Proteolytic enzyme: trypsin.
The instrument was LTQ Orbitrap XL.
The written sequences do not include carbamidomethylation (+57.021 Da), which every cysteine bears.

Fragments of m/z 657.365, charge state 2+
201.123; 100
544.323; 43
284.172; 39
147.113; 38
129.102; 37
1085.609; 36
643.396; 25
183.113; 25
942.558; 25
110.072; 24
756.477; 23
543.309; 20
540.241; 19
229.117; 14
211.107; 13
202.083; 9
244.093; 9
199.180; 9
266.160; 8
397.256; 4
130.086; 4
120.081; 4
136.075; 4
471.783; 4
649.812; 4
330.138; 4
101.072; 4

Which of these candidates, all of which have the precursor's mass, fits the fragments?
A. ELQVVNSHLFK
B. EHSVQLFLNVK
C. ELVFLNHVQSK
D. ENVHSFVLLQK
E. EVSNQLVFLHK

E fits best. b and y ions that find a matching peak: 2 for A, 1 for B, 1 for C, 2 for D and 9 for E.

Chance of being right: 99%
Annotation: 101.072: imm Q | 110.072: imm H | 120.081: imm F | 129.102: y1-H2O | 130.086: y1-NH3 | 147.113: y1 | 201.123: a2 | 202.083: int. SN | 211.107: b2-H2O | 229.117: b2 | 266.160: y2-H2O | 284.172: y2 | 330.138: int. SNQ | 397.256: y3 | 540.241: b5-H2O | 543.309: y9++ | 544.323: y4 | 643.396: y5 | 756.477: y6 | 1085.609: y9